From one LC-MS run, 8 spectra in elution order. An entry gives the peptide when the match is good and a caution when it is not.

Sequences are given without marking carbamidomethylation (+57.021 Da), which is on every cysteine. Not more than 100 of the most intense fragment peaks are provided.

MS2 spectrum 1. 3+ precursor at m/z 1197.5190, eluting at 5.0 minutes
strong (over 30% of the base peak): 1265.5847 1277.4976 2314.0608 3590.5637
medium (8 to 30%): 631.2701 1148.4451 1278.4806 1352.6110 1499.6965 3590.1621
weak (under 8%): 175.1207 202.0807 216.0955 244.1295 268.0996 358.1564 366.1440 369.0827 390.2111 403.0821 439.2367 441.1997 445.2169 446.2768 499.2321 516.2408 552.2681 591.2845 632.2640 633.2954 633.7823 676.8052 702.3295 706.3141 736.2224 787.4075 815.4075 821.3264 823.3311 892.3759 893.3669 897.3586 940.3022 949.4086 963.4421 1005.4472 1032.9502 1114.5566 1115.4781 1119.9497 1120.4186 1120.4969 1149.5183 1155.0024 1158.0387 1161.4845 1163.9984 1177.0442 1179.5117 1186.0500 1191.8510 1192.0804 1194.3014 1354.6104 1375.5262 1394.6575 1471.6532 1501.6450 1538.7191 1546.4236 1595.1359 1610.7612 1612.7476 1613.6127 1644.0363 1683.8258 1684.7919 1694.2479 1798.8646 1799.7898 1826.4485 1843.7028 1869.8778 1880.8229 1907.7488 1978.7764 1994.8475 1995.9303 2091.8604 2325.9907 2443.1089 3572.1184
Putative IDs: {"SNS(ph)FRDTM(ox)IEPPSYADAIFSPYLADDSNGSAR": "likely, 75%", "S(ph)NSFRDTM(ox)IEPPSYADAIFSPYLADDSNGSAR": "long shot, 20%", "SNSFRDT(ph)M(ox)IEPPSYADAIFSPYLADDSNGSAR": "long shot, 5%"}
Too few site-determining ions to place the modification firmly.
Annotated peaks for the leading candidate:
175.1207	y1
390.2111	y4
591.2845	y6
706.3141	y7
821.3264	y8
892.3759	y9
1005.4472	y10
1265.5847	y12
633.2954	y12 2+
1352.6110	y13
676.8052	y13 2+
1499.6965	y14
1612.7476	y15
1683.8258	y16
1869.8778	y18
2314.0608	y22
2443.1089	y23
202.0807	b2
369.0827	b3
1148.4451	b9
1277.4976	b10
1907.7488	b16
1978.7764	b17
2091.8604	b18
2325.9907	b20
1179.5117	b10-H3PO4
1880.8229	b17-H3PO4
1191.8510	parent-NH3 3+
3590.5637	parent
631.2701	int PPSYAD

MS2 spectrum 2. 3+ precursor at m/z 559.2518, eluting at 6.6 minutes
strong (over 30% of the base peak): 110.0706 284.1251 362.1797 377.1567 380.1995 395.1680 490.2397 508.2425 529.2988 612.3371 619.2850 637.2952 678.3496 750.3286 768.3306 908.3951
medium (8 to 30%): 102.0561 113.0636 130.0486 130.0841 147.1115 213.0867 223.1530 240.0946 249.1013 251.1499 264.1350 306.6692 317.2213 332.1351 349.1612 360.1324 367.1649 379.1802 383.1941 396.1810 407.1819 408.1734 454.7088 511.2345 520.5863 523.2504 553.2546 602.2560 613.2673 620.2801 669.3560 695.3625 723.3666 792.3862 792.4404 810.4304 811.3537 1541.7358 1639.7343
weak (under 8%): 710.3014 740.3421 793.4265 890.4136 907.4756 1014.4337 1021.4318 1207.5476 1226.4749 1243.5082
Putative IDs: {"EQHLEMPTT(ph)PDAVK": "near certain, 99%"}
Precursor error: +0.7 ppm
Share of listed intensity explained: 66%
Residues the ladder does not order: E1-H3, P10-D11, A12-V13
Annotated peaks:
147.1115	y1
317.2213	y3
529.2988	y5
710.3014	y6
811.3537	y7
908.3951	y8
454.7088	y8 2+
395.1680	b3
508.2425	b4
637.2952	b5
768.3306	b6
130.0841	y1-NH3
612.3371	y6-H3PO4
306.6692	y6-H3PO4 2+
810.4304	y8-H3PO4
890.4136	y8-H2O
1021.4318	y9-H2O
511.2345	y9-H2O 2+
240.0946	b2-H2O
377.1567	b3-H2O
490.2397	b4-H2O
619.2850	b5-H2O
750.3286	b6-H2O
1226.4749	b10-H2O
102.0561	a1
367.1649	a3
553.2546	parent-H2O 3+
213.0867	int PD
223.1530	int HL-CO
251.1499	int HL
284.1251	int PDA
110.0706	immonium H

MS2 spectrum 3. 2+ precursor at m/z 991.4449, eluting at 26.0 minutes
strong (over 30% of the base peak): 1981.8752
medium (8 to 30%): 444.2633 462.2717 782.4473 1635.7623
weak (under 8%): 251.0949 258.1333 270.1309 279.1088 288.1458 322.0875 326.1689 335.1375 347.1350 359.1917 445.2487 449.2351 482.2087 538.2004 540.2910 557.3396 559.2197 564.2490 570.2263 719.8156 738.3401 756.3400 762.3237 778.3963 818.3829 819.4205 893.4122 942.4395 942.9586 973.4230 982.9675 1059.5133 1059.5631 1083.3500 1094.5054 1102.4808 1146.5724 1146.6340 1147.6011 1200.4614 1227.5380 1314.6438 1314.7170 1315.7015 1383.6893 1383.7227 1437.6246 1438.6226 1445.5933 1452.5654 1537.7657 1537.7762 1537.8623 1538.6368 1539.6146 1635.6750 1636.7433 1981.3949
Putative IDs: {"M(ox)AQPGS(ph)PASGGYPQLPTAR": "likely, 75%", "M(ox)AQPGSPAS(ph)GGYPQLPTAR": "long shot, 20%"}
Too few site-determining ions to place the modification firmly.
Annotated peaks for the leading candidate:
444.2633	y4
557.3396	y5
782.4473	y7
1059.5631	y10
1146.5724	y11
1635.7623	y16
818.3829	y16 2+
347.1350	b3
1200.4614	b12
1538.6368	b15
1635.6750	b16
1383.6893	y14-H3PO4
1537.7762	y16-H3PO4
570.2263	b6-H3PO4
1102.4808	b12-H3PO4
942.4395	parent-H3PO4 2+
1981.8752	parent

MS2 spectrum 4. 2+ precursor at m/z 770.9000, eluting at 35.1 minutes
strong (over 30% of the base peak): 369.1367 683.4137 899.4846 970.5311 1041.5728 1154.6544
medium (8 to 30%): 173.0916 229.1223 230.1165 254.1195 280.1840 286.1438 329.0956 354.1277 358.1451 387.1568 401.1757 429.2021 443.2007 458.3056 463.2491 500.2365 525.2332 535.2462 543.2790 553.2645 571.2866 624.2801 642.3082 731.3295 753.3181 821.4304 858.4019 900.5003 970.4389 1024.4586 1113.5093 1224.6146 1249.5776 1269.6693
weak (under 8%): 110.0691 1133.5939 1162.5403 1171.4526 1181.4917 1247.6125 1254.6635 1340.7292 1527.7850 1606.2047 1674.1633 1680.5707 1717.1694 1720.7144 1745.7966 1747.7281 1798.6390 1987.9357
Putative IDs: {"EAADLAAESPQGILR": "near certain, 99%"}
Precursor error: -2.5 ppm
Share of listed intensity explained: 54%
Residues the ladder does not order: E1-A2, E8-S9, P10-Q11, G12-R15
Annotated peaks:
458.3056	y4
683.4137	y6
899.4846	y8
970.5311	y9
1041.5728	y10
1154.6544	y11
1269.6693	y12
1340.7292	y13
387.1568	b4
500.2365	b5
642.3082	b7
369.1367	b4-H2O
553.2645	b6-H2O
173.0916	a2

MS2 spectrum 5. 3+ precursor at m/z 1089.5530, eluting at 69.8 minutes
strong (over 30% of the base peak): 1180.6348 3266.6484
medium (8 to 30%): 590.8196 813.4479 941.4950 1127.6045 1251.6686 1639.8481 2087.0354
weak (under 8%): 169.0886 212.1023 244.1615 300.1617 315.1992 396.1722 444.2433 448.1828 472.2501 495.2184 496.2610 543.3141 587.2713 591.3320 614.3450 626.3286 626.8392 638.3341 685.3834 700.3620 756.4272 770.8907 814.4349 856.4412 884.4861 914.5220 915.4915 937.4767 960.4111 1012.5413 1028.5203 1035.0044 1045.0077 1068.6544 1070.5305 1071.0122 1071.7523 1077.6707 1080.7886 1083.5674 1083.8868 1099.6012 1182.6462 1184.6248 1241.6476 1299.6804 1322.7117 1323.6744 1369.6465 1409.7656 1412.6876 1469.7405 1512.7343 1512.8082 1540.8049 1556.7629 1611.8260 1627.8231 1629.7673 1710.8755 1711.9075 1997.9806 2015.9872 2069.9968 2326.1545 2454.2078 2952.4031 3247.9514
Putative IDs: {"RSVEDLITNVGGGGGGAVAM(ox)SAAPAAGGAAAAVEAPK": "near certain, 99%"}
Precursor error: +0.3 ppm
Share of listed intensity explained: 80%
Residues the ladder does not order: R1-E4, T8-N9, G28-A29, P36-K37
Annotated peaks:
244.1615	y2
315.1992	y3
444.2433	y4
543.3141	y5
614.3450	y6
685.3834	y7
756.4272	y8
884.4861	y10
941.4950	y11
1012.5413	y12
1083.5674	y13
1180.6348	y14
590.8196	y14 2+
1251.6686	y15
626.3286	y15 2+
1322.7117	y16
1409.7656	y17
1556.7629	y18
1627.8231	y19
1070.5305	y27 2+
2454.2078	y30
472.2501	b4
587.2713	b5
700.3620	b6
813.4479	b7
1028.5203	b9
1127.6045	b10
1184.6248	b11
1241.6476	b12
1412.6876	b15
1469.7405	b16
770.8907	b17 2+
1639.8481	b18
1710.8755	b19
2015.9872	b22
2087.0354	b23
2326.1545	b26
2952.4031	b34
1997.9806	b22-H2O
2069.9968	b23-NH3
1035.0044	b23-H2O 2+
1083.8868	parent-NH3 3+
3266.6484	parent

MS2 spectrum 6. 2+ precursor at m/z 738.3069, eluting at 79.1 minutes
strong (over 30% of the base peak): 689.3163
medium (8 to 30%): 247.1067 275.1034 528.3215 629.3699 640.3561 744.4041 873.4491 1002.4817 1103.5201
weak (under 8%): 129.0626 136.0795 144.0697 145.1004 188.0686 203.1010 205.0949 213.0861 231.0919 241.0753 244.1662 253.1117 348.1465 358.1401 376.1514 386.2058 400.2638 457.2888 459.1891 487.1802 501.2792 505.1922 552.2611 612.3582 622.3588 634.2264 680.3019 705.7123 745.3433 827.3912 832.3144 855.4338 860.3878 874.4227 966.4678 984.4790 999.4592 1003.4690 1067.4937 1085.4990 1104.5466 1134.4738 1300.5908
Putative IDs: {"(ac)-S(ph)YTEEDTAGRPK": "near certain, 98%"}
Precursor error: +1.0 ppm
Share of listed intensity explained: 67%
Residues the ladder does not order: S1-Y2, P11-K12
Annotated peaks:
244.1662	y2
400.2638	y3
457.2888	y4
528.3215	y5
629.3699	y6
744.4041	y7
873.4491	y8
1002.4817	y9
1103.5201	y10
552.2611	y10 2+
612.3582	y6-NH3
855.4338	y8-H2O
984.4790	y9-H2O
275.1034	b2-H3PO4
376.1514	b3-H3PO4
505.1922	b4-H3PO4
634.2264	b5-H3PO4
1134.4738	b10-H3PO4
689.3163	parent-H3PO4 2+

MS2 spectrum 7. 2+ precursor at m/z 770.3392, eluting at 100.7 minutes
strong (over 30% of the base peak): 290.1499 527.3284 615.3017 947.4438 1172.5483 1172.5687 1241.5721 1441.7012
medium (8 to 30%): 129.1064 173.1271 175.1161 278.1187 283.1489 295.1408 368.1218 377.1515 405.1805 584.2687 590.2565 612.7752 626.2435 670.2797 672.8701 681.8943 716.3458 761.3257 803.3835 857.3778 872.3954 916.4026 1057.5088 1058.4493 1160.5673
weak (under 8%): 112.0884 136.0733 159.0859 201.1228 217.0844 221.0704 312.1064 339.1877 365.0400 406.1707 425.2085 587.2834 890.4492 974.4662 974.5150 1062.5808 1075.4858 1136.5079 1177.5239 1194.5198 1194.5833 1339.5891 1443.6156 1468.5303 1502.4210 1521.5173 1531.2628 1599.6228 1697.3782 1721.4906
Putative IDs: {"SLS(ph)PQGSSTPIDDR": "near certain, 99%"}
Precursor error: +1.6 ppm
Share of listed intensity explained: 47%
Residues the ladder does not order: S1-L2, G6-S7, P10-I11
Annotated peaks:
175.1161	y1
290.1499	y2
405.1805	y3
615.3017	y5
716.3458	y6
803.3835	y7
947.4438	y9
1075.4858	y10
1172.5483	y11
670.2797	y12 2+
201.1228	b2
368.1218	b3
872.3954	y8-H2O
1057.5088	y10-H2O
1241.5721	y12-H3PO4
173.1271	a2
761.3257	parent-H2O 2+

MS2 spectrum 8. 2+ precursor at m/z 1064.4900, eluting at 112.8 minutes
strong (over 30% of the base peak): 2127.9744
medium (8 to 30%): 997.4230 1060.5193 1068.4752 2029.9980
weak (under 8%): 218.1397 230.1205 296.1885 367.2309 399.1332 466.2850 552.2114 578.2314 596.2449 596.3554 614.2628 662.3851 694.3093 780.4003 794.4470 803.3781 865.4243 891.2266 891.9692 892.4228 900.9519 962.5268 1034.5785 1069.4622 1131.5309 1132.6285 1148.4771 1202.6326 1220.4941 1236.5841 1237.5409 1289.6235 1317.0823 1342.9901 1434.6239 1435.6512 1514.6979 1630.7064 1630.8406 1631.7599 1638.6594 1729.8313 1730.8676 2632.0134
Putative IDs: {"NSSHSTPQSAAPAPTPVVAAS(ph)A": "very likely, 90%"}
Precursor error: +1.0 ppm
Share of listed intensity explained: 71%
Residues the ladder does not order: N1-T6, P7-Q8, S9-A10, P12-A13, P14-T15, P16-V18, A20-A22
Annotated peaks:
399.1332	y4
694.3093	y7
892.4228	y9
1060.5193	y11
1131.5309	y12
1289.6235	y14
1514.6979	y16
614.2628	b6
997.4230	b10
1068.4752	b11
1236.5841	b13
1729.8313	b18
865.4243	b18 2+
900.9519	b19 2+
794.4470	y9-H3PO4
962.5268	y11-H3PO4
596.2449	b6-H2O
1148.4771	b12-NH3
2127.9744	parent

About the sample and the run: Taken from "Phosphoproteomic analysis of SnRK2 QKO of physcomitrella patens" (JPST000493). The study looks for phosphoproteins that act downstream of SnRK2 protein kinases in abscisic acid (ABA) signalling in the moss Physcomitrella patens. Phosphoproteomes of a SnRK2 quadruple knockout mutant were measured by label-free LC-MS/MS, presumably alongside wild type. Digestion: trypsin. Instrument of acquisition: TripleTOF 5600.